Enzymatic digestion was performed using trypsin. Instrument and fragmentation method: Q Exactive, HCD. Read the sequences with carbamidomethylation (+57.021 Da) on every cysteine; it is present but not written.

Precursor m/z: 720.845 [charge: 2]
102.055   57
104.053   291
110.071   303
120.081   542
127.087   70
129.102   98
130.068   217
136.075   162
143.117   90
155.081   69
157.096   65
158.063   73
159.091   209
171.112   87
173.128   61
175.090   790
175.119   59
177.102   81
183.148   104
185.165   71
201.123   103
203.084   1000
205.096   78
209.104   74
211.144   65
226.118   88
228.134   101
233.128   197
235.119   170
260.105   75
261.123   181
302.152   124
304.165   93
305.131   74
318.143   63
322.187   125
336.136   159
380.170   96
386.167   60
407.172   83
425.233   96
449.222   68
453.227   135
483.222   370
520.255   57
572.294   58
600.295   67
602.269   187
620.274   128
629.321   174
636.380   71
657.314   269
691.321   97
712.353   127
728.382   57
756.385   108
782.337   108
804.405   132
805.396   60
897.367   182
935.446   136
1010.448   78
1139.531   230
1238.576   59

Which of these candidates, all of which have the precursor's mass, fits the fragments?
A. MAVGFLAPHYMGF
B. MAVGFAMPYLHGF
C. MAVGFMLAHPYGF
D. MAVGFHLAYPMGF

C; MAVGFMLAHPYGF. Matching the b and y ions to the spectrum gives 4 for A, 4 for B, 9 for C and 5 for D.

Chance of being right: 99%
Peak assignments: 386.167 y3, 483.222 y4, 620.274 y5, 691.321 y6, 804.405 y7, 935.446 y8, 1139.531 y10, 203.084 b2, 302.152 b3, 205.096 y2-H2O, 175.090 a2, 129.102 internal-VG-CO, 143.117 internal-AV-CO, 157.096 internal-VG, 171.112 internal-AV, 209.104 internal-AH, 228.134 internal-AVG, 233.128 internal-PY-CO, 235.119 internal-HP, 261.123 internal-PY, 304.165 internal-VGF, 318.143 internal-PYG, 322.187 internal-LAH, 336.136 internal-GFM, 449.222 internal-GFML, 453.227 internal-MLAH, 104.053 imm. M, 110.071 imm. H, 120.081 imm. F, 136.075 imm. Y